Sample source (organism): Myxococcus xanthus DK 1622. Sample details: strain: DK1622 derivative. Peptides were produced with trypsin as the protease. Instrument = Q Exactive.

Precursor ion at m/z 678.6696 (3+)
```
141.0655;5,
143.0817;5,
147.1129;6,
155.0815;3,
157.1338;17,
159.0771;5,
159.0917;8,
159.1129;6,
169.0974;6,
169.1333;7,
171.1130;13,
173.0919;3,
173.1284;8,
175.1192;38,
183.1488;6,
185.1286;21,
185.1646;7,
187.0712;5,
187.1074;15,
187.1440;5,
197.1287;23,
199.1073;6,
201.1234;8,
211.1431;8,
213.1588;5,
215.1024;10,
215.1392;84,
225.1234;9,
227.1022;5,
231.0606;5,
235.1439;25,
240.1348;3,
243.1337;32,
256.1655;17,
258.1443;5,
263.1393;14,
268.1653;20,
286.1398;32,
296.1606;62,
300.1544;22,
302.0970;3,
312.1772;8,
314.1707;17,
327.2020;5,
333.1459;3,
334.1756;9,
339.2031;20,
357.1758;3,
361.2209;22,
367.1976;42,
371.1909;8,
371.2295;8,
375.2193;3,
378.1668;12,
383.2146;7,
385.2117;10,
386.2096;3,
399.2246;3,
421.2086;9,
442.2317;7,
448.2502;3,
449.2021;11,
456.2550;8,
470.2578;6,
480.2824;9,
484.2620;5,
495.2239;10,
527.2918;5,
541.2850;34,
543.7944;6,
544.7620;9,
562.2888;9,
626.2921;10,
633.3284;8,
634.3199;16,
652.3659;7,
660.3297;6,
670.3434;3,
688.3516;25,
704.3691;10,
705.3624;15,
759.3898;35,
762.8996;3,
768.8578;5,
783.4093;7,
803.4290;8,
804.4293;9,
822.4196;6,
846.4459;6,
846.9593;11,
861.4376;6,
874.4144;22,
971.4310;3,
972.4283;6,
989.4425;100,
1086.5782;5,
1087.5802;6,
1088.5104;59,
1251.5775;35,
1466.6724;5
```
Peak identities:
175.1192 y1 +R
312.1772 y2 +H
383.2146 y3 +A
484.2620 y4 +T
541.2850 y5 +G
688.3516 y6 +F
759.3898 y7 +A
874.4144 y8 +D
989.4425 y9 +N(+0.98)
495.2239 y9(2+)
1088.5104 y10 +V
544.7620 y10(2+)
1251.5775 y11 +Y
626.2921 y11(2+)
768.8578 y14(2+) +ADV
243.1337 b2 +EL
314.1707 b3 +A
385.2117 b4 +A
670.3434 y6-H2O
371.1909 y7-H2O(2+)
971.4310 y9-H2O
225.1234 b2-H2O
296.1606 b3-H2O
367.1976 b4-H2O
480.2824 b5-H2O
215.1392 a2
141.0655 internal GT-H2O
143.0817 internal AA
155.0815 internal TA-H2O
157.1338 internal LA-CO
159.0771 internal GT
173.0919 internal TA
185.1286 internal LA
187.0712 internal AD
187.1074 internal DV-CO
215.1024 internal DV
231.0606 internal N(+0.98)D
235.1439 internal VY-CO
256.1655 internal LAA
263.1393 internal VY
286.1398 internal ADV
300.1544 internal LAD
302.0970 internal N(+0.98)DA
327.2020 internal AALA
378.1668 internal DVY
399.2246 internal LADV
449.2021 internal ADVY
Matches:
- ELAALADVYVN(+0.98)DAFGTAHR, probability 0.99
Modified residues: deamidation on N11
Theoretical neutral mass: 2032.9854 Da
Error: +0.8 ppm
Explained intensity: 69%
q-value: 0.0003
Source protein: Phosphoglycerate kinase (pgk, Q1D8J0)
Residues: 133-151
Order not shown by the fragments: E1-L2, A6-V8